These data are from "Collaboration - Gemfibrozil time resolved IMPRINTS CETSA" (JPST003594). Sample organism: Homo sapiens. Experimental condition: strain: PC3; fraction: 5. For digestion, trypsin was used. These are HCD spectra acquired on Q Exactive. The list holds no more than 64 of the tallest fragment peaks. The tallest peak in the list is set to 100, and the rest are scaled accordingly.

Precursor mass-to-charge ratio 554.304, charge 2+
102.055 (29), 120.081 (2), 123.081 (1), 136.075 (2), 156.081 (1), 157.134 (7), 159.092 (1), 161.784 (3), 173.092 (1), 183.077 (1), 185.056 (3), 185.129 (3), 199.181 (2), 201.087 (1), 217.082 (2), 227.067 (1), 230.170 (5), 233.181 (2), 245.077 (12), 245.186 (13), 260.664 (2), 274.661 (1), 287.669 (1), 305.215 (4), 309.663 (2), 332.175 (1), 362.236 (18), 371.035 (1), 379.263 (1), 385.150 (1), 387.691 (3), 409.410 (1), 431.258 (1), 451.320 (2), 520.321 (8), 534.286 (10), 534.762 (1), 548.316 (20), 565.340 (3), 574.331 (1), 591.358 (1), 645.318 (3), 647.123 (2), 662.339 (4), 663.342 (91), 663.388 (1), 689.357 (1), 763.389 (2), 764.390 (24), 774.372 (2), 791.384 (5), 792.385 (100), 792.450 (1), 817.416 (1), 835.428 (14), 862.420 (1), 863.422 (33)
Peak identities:
imm. E	102.055
internal-AL-CO	157.134
imm. W	159.092
internal-EA-CO	173.092
internal-EA-H2O	183.077
internal-AL	185.129
internal-EA	201.087
internal-DE-CO	217.082
internal-DE-H2O	227.067
internal-DE	245.077
y_2+	245.186
cleaved tag	305.215
b_1+	362.236
a_2+	520.321
b_2+	548.316
b_3+	663.342
a_4+	764.390
b_4-H2O+	774.372
b_4+	792.385
a_5+	835.428
b_5+	863.422
Possible peptides:
1. (tmtpro)-GWDEALL, very likely, 90%
Modifications: a TMTpro tag on the N-terminus | Chemical formula: C45[13C]7H79N9[15N]2O15 | Monoisotopic mass: 1106.5933 Da | Explained intensity: 83% | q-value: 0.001 | Protein: Peptidyl-prolyl cis-trans isomerase FKBP3 (FKBP3, Q00688) | Species: Homo sapiens | Neutral mass: 1106.593 Da | Residues whose order the peaks leave open: none